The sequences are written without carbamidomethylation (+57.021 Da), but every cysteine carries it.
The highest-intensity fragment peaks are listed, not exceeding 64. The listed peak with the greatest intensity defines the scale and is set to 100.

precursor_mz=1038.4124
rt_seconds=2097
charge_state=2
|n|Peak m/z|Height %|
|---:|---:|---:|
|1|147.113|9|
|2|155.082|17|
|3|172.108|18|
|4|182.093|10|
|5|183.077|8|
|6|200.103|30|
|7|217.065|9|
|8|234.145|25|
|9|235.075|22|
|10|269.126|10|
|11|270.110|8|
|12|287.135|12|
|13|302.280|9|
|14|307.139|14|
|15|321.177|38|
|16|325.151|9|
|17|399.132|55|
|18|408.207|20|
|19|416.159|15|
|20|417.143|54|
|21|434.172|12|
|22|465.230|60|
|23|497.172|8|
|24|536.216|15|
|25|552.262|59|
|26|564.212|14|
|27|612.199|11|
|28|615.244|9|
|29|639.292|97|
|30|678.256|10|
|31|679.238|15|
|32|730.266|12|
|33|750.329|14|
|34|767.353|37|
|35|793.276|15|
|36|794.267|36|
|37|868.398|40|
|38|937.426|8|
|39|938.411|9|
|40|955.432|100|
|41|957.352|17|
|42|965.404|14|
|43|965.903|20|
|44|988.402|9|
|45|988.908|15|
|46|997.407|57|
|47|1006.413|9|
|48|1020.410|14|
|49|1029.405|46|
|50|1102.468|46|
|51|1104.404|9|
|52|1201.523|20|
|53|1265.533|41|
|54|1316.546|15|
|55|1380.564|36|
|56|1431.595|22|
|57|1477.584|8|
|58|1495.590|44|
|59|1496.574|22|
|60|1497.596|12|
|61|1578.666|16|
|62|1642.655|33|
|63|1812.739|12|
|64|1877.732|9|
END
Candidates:
1. QASM[+15.9949]FDDYM[+15.9949]STQSSGSSSK: 99%
PTMs: oxidation on M4 and oxidation on M9; Molecular formula: C82H126N22O37S2; Monoisotopic mass: 2074.8096 Da; From protein: Uncharacterized protein (Esi_0031_0075, D8LKW1); Residues: 316-334; Residues whose order the peaks leave open: Q1-A2
Fragment assignments:
147.113	y1
172.108	a2
182.093	b2-H2O
183.077	b2-NH3
200.103	b2
217.065	internal SM[+15.9949]-H2O
234.145	y2
235.075	internal SM[+15.9949]
269.126	b3-H2O
270.110	b3-NH3
287.135	b3
321.177	y3
408.207	y4
416.159	b4-H2O
417.143	b4-NH3
434.172	b4
465.230	y5
497.172	internal SM[+15.9949]FD
552.262	y6
564.212	b5-NH3
639.292	y7
678.256	b6-H2O
679.238	b6-NH3
750.329	y8-NH3
767.353	y8
793.276	b7-H2O
794.267	b7-NH3
868.398	y9
937.426	y10-H2O
938.411	y10-NH3
955.432	y10
1006.413	prec-CH4SO 2+
1029.405	prec-H2O 2+
1102.468	y11
1265.533	y12
1380.564	y13
1431.595	y14-CH4SO
1477.584	y14-H2O
1495.590	y14
1642.655	y15

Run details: Biological source: Ectocarpus siliculosus. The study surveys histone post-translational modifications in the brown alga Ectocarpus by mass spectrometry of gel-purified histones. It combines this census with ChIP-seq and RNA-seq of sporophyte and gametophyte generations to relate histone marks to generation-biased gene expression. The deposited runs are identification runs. Experimental condition: strain: Ec32; material: histones from isolated nuclei; extract: acid-extracted histones, SDS-PAGE gel band, protease digest. Proteins were proteolysed with trypsin. Instrument used: Q Exactive HF-X. Fragmentation used: HCD.